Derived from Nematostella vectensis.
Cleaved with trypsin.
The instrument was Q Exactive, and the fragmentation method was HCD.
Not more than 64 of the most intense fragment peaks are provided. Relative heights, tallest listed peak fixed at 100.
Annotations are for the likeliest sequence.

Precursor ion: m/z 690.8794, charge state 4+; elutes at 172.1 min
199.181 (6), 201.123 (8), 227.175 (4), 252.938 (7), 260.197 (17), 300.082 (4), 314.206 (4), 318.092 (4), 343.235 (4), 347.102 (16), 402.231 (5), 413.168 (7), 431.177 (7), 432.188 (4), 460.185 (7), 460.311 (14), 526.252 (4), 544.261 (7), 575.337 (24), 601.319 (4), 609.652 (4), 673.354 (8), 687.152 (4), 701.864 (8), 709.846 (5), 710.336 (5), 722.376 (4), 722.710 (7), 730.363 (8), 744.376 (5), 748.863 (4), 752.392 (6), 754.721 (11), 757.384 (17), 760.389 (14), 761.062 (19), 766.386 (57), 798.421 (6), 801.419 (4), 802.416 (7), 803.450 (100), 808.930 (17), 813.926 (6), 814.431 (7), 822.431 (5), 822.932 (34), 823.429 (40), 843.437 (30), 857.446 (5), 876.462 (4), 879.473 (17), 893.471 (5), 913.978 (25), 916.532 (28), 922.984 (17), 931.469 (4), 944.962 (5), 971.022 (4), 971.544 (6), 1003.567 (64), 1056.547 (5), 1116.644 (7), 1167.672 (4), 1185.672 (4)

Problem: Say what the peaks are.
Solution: internal IL-CO at 199.181, internal LS at 201.123, internal IL at 227.175, y(2) at 260.197, internal DDS-H2O at 300.082, internal ILS at 314.206, internal DDS at 318.092, b(3) at 343.235, internal C[+57.0215]GE at 347.102, y(7)++ at 402.231, internal LDDS at 431.177, internal TIC[+57.0215]G at 432.188, internal IC[+57.0215]GE at 460.185, y(4) at 460.311, y(5) at 575.337, b(5) at 601.319, b(11)++ at 673.354, b(12)++ at 701.864, b(6) at 730.363, b(13)-H2O++ at 757.384, b(13)++ at 766.386, y(7) at 803.450, b(14)-H2O++ at 813.926, b(14)-H2O++ iso1 at 814.431, b(14)++ at 822.932, b(14)++ iso1 at 823.429, b(7) at 843.437, b(15)++ at 879.473, b(16)-H2O++ at 913.978, y(8) at 916.532, b(16)++ at 922.984, b(17)-NH3++ at 971.022, b(8) at 971.544, y(9) at 1003.567, y(10) at 1116.644, b(10)-H2O at 1167.672, b(10) at 1185.672

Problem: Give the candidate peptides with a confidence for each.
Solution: KTIEEELKTIC[+57.0215]GEILSLLDDSLIK
Estimated probability: 0.99

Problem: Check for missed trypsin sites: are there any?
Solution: The enzyme failed to cut after K1 and K8, giving a count of 2.

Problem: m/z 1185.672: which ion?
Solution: At m/z 1185.672: b(10), corresponding to the first 10 residues (KTIEEELKTI), charge 1+.

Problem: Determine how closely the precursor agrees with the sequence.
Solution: With a calculated m/z of 690.8792, the error comes to +0.2 ppm.